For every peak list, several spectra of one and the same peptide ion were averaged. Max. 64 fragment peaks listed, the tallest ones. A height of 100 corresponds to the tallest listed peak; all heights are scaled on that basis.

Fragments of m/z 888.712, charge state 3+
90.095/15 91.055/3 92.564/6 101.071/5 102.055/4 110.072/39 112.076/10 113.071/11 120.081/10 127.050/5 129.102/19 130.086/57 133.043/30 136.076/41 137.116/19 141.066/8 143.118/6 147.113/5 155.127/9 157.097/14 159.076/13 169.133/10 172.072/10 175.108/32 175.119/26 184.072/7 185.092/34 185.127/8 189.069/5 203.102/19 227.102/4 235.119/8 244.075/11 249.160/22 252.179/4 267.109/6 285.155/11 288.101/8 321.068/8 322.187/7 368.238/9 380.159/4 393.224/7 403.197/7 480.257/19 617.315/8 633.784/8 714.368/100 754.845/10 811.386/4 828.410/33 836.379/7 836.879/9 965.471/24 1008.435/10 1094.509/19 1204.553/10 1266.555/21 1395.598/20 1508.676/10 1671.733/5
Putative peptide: TTC(cam)GCGEGNLYIEGDEHNPHSAFR [confident]
Modifications: carbamidomethylation on C3
Calculated monoisotopic mass: 2663.1129 Da
Bond coverage: 14 of 23
Species: Escherichia coli
Fragment ions: 102.06 = imm E, 110.07 = imm H, 120.08 = imm F, 133.04 = imm C(cam), 136.08 = imm Y, 141.07 = int SA-H2O, 159.08 = int SA, 172.07 = int GN, 175.11 = a2, 175.12 = y1, 185.09 = b2-H2O, 203.10 = b2, 235.12 = int PH, 267.11 = int EH, 285.16 = int GNL, 321.07 = int C(cam)GC, 322.19 = y2, 393.22 = y3, 480.26 = y4, 617.32 = y5, 633.78 = y11²⁺, 714.37 = y6, 754.85 = y13²⁺, 811.39 = y7-NH3, 828.41 = y7, 836.38 = y14²⁺, 836.88 = y14²⁺ iso1, 965.47 = y8, 1094.51 = y9, 1266.56 = y11, 1395.60 = y12, 1508.68 = y13

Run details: Sample origin: Escherichia coli. The data were collected using HCD fragmentation.